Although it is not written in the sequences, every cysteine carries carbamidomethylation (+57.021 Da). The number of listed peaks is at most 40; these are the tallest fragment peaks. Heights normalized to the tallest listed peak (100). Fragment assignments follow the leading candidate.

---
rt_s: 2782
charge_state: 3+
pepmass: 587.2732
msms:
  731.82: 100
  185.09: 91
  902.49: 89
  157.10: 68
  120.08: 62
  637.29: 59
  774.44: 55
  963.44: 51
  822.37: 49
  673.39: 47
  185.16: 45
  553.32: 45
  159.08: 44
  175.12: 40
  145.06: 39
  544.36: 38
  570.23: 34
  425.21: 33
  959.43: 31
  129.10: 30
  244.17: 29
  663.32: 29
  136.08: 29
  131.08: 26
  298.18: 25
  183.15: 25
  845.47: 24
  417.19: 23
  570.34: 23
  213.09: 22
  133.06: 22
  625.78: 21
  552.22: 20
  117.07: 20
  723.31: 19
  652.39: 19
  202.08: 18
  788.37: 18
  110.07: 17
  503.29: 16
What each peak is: imm(H) = 110.07; imm(Y) = 136.08; a2 = 157.10; y1 = 175.12; b2 = 185.09; internal PD = 213.09; b3 = 298.18; y3 = 425.21; y10^2 = 625.78; y5 = 637.29; y12-17^2 = 723.31; y12^2 = 731.82; y13^2 = 788.37; y7 = 822.37; y8 = 959.43
First choice: SPLPDYQHGQPDSYR
ID confidence: very strong
Modifications: none; Monoisotopic mass: 1758.7962 Da; Error: +0.9 ppm; Share of listed intensity explained: 42%; Bond coverage: 8 of 14; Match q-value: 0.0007; Protein: Uncharacterized protein (A0A0F7SU67); Position in protein: 134-148; Taxon: Phaffia rhodozyma; Measured neutral mass: 1758.798 Da; Stretches of unproven order: S1-P2, P4-D5, Y6-Q7, G9-Q10, P11-D12, S13-Y14
Probable second peptide in the scan: SALGATGGVEIAK (2+), giving b2 = 159.08; y7 = 673.39; y8 = 774.44; y9 = 845.47; y10 = 902.49

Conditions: The material is from Phaffia rhodozyma. Conditions of this sample: strain: CBS 6938; genotype: wild type; material: cells; time: 12 h culture; extract: K-ε-GG ubiquitin remnant peptide enrichment. enzyme=trypsin. Spectra from Q Exactive HF-X, fragmentation method HCD.